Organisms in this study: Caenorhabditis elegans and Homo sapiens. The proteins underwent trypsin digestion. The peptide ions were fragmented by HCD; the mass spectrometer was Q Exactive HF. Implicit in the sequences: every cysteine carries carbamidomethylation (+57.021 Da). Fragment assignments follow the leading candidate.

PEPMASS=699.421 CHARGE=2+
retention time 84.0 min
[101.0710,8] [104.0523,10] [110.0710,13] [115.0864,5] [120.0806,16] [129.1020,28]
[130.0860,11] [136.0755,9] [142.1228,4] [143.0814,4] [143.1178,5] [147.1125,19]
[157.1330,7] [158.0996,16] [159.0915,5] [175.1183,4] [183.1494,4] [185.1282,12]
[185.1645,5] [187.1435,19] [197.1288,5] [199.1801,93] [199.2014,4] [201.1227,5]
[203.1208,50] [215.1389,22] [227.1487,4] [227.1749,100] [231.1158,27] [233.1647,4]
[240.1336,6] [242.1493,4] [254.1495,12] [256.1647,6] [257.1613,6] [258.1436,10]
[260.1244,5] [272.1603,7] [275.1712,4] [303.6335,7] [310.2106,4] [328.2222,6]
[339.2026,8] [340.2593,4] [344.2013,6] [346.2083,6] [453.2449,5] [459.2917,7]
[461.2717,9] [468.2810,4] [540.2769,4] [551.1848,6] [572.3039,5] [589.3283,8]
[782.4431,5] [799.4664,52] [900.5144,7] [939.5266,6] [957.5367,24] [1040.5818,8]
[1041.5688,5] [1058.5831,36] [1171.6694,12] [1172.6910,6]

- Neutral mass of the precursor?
  1396.827 Da [(m/z − 1.00728) × 2].

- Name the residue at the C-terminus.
  Residue: lysine (K).

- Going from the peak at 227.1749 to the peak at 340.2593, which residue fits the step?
  Difference 113.0844, in line with leucine or isoleucine (L/I) (residue mass 113.0841).

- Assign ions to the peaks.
  147.1125 is y1 +K; 461.2717 is y4 +NSL; 589.3283 is y5 +Q; 799.4664 is y7 +PL; 900.5144 is y8 +T; 957.5367 is y9 +G; 1058.5831 is y10 +T; 1171.6694 is y11 +I; 227.1749 is b2 +LL; 340.2593 is b3 +I; 129.1020 is y1-H2O; 130.0860 is y1-NH3; 572.3039 is y5-NH3; 782.4431 is y7-NH3; 939.5266 is y9-H2O; 1040.5818 is y10-H2O; 199.1801 is a2; 187.1435 is int(IT-CO); 197.1288 is int(IT-H2O); 201.1227 is int(SL); 215.1389 is int(IT); 242.1493 is int(LQ); 254.1495 is int(ITG-H2O); 260.1244 is int(TGT); 272.1603 is int(ITG); 310.2106 is int(LIT-H2O); 328.2222 is int(LIT); 339.2026 is int(PLQ); 453.2449 is int(PLQN); 540.2769 is int(PLQNS); 101.0710 is imm Q

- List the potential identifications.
  LLITGTPLQNSLK
Reliability: near certain

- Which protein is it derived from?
  Chromodomain-helicase-DNA-binding protein 1 (CHD1, O14646, Homo sapiens), residues 639 to 651; number of other genes with the same peptide: 2.

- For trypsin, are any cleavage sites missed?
  It has none.